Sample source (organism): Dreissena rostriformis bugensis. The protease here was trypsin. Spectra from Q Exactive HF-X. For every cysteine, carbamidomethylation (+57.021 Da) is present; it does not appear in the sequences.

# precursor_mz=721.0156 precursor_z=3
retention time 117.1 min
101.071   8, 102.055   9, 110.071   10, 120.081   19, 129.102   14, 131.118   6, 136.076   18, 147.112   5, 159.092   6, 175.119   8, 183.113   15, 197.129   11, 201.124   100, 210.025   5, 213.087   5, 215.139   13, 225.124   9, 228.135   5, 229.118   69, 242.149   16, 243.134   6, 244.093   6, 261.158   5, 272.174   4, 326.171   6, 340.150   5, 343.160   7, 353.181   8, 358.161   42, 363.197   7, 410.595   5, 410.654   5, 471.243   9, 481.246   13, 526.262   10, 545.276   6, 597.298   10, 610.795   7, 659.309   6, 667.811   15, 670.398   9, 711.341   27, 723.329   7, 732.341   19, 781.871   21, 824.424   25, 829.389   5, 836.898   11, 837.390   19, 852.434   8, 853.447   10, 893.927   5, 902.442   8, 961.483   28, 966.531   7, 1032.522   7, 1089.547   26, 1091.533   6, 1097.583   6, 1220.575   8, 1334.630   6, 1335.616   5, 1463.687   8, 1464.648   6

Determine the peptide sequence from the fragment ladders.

With m/z 721.0156 and charge 3+, the precursor has a neutral mass of 2160.025 Da.

From a start of water plus a proton (19.018), the y ions read from the C-terminal end:
y1 175.119: +156.101 = R
y3 363.197: +188.078 = possibly G + M, or S + T
y4 526.262: +163.065 = Y
y5 597.298: +71.036 = A
y6 711.341: +114.043 = N
y7 824.424: +113.083 = L/I
y8 961.483: +137.059 = H
y9 1032.522: +71.039 = A
y10 1089.547: +57.025 = G
y11 1220.575: +131.028 = M
y12 1334.630: +114.055 = N
Mass difference, last y ion to MH+: 826.40 = a stretch that the mass alone does not identify

With a proton (1.007) as the starting point, the b ladder from the N-terminus reads:
b2 229.118: +228.111 = possibly D + L/I, or E + V, or M + P
b3 358.161: +129.043 = E
b4 471.243: +113.082 = L/I

Given the precursor mass, the b ion at 471.243 and the y ion at 1334.630 break bonds that are 356.17 apart: a stretch that the mass alone does not identify

Combined: (228.111 Da)EL(356.17 Da)NMGAHLNAY(188.078 Da)R. These steps give only the mass of each gap. Each L may be isoleucine.

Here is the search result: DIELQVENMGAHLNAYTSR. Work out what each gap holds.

DI accounts for the 228.111 gap (calc. 228.111).
QVE accounts for the 356.17 gap (calc. 356.170).
TS accounts for the 188.078 gap (calc. 188.080).
Peptide mass: 2160.027 Da (calculated).

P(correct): 99%
Peak annotations:
101.071 immonium Q
102.055 immonium E
110.071 immonium H
136.076 immonium Y
175.119 y1+
201.124 a2+
215.139 internal IE-CO
225.124 internal IE-H2O
228.135 internal QV
229.118 b2+
242.149 internal LQ
243.134 internal IE
244.093 internal EN
340.150 b3-H2O+
343.160 internal VEN
358.161 b3+
363.197 y3+
471.243 b4+
481.246 y8++
526.262 y4+
545.276 y10++
597.298 y5+
610.795 y11++
659.309 y12-NH3++
667.811 y12++
711.341 y6+
723.329 y13-H2O++
732.341 y13++
781.871 y14++
824.424 y7+
836.898 y15-H2O++
837.390 y15-NH3++
893.927 y16-NH3++
902.442 y16++
961.483 y8+
1032.522 y9+
1089.547 y10+
1220.575 y11+
1334.630 y12+